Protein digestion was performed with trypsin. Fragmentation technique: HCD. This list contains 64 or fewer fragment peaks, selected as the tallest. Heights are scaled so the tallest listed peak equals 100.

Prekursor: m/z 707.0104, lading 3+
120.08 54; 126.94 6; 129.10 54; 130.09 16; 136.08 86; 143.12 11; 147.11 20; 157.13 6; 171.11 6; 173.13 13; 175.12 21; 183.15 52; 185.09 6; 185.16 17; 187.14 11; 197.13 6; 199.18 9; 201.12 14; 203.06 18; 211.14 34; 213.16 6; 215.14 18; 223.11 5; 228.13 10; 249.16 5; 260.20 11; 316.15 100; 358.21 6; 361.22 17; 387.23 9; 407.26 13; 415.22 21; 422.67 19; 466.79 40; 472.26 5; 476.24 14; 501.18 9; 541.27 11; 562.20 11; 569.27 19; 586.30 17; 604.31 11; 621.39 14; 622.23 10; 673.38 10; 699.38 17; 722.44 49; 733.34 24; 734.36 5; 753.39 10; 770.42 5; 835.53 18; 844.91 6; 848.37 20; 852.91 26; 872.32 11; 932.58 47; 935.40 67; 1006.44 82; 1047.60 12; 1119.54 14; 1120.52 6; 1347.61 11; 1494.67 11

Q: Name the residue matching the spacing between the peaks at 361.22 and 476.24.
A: The match is aspartate (D): gap 115.02, residue mass 115.03.

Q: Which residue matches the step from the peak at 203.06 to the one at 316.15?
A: The match is leucine or isoleucine (L/I): gap 113.09, residue mass 113.08.

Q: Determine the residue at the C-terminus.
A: R, arginine.

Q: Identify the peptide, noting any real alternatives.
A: SDLVPLFNNLASDEQDSVR
Probability: 90%
Lower-ranked matches: none close

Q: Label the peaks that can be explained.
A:
ion	m/z
y1 +R	175.12
y3 +SV	361.22
y4 +D	476.24
y5 +Q	604.31
y6 +E	733.34
y7 +D	848.37
y8 +S	935.40
y9 +A	1006.44
y10 +L	1119.54
y12 +NN	1347.61
y13 +F	1494.67
y15²⁺ +PL	852.91
b2 +SD	203.06
b3 +L	316.15
b4 +V	415.22
y5-H2O	586.30
int. PL-CO	183.15
int. LV-CO	185.16
int. VP	197.13
int. PL	211.14
int. LV	213.16
int. NL	228.13
int. PLF	358.21
int. PLFN	472.26
int. PLFNNL	699.38
imm(F)	120.08

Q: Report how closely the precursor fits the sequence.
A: Calculation gives m/z 707.0149, hence an error of -6.4 ppm.